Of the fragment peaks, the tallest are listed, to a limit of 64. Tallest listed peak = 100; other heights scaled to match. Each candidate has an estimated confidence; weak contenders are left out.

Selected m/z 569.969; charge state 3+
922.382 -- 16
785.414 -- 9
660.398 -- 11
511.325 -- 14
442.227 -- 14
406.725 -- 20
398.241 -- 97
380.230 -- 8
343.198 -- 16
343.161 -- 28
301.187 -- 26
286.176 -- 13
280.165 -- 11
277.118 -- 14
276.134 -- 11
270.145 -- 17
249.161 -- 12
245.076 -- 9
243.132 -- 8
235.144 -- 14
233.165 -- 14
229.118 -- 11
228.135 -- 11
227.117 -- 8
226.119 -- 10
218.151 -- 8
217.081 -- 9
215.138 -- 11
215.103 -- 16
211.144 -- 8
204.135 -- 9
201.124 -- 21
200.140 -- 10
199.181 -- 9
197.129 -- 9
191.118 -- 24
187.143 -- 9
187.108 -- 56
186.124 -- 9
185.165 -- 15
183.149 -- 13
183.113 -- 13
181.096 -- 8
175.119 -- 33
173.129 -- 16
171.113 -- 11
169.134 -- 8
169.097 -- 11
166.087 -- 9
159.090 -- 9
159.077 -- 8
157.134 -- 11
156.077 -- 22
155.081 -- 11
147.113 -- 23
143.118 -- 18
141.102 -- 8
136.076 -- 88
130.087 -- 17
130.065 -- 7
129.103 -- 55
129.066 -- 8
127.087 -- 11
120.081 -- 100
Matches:
#1 DVQVIDEQGNVLPPGK (very high, 99%)
Formula: C74H122N20O26
Calculated monoisotopic mass: 1706.8839 Da
Explained intensity: 32%
Bonds covered: 8 of 15
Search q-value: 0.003
Taxon: Mus musculus
Order not fixed by the main ion series: D1-V2, I5-V11
Assigned peaks: 147.113 y1 | 204.135 y2 | 301.187 y3 | 398.241 y4 | 511.325 y5 | 215.103 b2 | 343.161 b3 | 442.227 b4 | 129.103 y1-H2O | 130.087 y1-NH3 | 186.124 y2-H2O | 380.230 y4-H2O | 187.108 a2

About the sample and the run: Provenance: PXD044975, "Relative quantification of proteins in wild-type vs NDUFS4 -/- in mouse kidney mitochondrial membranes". Organism: Mus musculus. The sample: material: kidney mitochondrial membranes; genotype: wild type; health: healthy; time: age 4-5 weeks. The proteins had been digested by trypsin. Spectra were acquired by HCD fragmentation; the instrument was Q Exactive HF.